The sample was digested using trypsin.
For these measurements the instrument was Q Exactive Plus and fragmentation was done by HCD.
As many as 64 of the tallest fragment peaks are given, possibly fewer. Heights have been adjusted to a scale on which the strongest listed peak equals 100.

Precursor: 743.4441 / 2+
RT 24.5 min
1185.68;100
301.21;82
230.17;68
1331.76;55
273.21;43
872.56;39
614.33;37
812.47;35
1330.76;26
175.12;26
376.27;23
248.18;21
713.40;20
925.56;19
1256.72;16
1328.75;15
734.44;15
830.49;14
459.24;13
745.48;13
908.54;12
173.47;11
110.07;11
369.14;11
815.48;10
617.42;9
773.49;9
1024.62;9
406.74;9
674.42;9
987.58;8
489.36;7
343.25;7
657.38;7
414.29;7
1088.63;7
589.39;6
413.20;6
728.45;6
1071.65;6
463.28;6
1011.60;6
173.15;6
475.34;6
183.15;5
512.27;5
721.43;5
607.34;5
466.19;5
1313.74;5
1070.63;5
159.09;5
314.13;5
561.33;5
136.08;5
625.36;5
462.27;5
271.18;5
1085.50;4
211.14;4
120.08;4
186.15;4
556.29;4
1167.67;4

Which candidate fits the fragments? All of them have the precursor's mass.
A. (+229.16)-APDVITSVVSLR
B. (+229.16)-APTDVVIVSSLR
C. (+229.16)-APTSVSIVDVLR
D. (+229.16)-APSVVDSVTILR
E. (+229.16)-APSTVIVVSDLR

B
Count of matched b and y ions: 4 for A, 15 for B, 5 for C, 4 for D and 4 for E.

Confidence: 99%
Fragment ions: 175.12 (y1), 230.17 (intact tag), 271.18 (y2-NH3), 273.21 (a1), 301.21 (b1), 314.13 (internal PTD), 413.20 (internal PTDV), 462.27 (y4), 512.27 (internal PTDVV), 561.33 (y5), 614.33 (b4), 625.36 (internal PTDVVI), 674.42 (y6), 713.40 (b5), 734.44 (precursor-H2O++), 773.49 (y7), 812.47 (b6), 872.56 (y8), 925.56 (b7), 987.58 (y9), 1024.62 (b8), 1088.63 (y10), 1167.67 (y11-H2O), 1185.68 (y11)